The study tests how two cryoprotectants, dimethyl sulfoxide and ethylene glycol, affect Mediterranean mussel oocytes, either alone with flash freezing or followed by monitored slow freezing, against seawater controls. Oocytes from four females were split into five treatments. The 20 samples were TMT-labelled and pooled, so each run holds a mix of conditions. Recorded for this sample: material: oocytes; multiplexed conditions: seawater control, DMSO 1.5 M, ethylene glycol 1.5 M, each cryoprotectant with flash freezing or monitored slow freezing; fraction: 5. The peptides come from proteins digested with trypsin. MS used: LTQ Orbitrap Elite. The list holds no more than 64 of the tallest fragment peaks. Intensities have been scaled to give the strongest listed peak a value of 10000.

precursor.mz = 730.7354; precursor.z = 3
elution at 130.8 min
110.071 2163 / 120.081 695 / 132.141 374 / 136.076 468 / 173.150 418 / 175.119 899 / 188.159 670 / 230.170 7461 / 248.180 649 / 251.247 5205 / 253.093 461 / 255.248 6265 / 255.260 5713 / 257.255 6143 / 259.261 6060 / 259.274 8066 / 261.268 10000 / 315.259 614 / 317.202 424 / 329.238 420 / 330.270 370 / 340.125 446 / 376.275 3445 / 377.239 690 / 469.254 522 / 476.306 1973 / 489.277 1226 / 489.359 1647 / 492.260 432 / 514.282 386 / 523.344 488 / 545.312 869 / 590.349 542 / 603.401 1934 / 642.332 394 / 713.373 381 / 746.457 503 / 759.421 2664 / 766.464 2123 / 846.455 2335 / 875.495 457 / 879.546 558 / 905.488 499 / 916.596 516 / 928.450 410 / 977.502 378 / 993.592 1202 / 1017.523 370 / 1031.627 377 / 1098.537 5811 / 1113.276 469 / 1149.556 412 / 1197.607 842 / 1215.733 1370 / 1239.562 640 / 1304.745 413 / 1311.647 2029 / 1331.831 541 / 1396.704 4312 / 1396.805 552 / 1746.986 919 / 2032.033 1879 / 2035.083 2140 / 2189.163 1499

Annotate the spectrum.
y1+ = 376.275; y2+ = 489.359; y3+ = 603.401; y4+ = 766.464; y5+ = 879.546; y6+ = 993.592; b1+ = 329.238; b2+ = 476.306; b5+ = 759.421; b6+ = 846.455; b7++ = 492.260; b8+ = 1098.537; b9+ = 1197.607; b10+ = 1311.647; int DSH = 340.125; imm. H = 110.071; imm. F = 120.081; imm. Y = 136.076; tag ion = 230.170

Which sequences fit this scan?
1) [TMT6plex]-VFPADSHDVNLYNIK[TMT6plex], 0.99

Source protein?
Band 7 domain-containing protein (MGAL_10B075860, A0A8B6FG62), residues 71 to 85.

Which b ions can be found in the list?
b1, b2, b5, b6, b7, b8, b9 and b10.

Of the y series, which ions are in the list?
y1, y2, y3, y4, y5 and y6.

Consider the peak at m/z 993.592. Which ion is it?
What appears at m/z 993.592 is y6+, namely the last 6 residues (NLYNIK), charge 1+.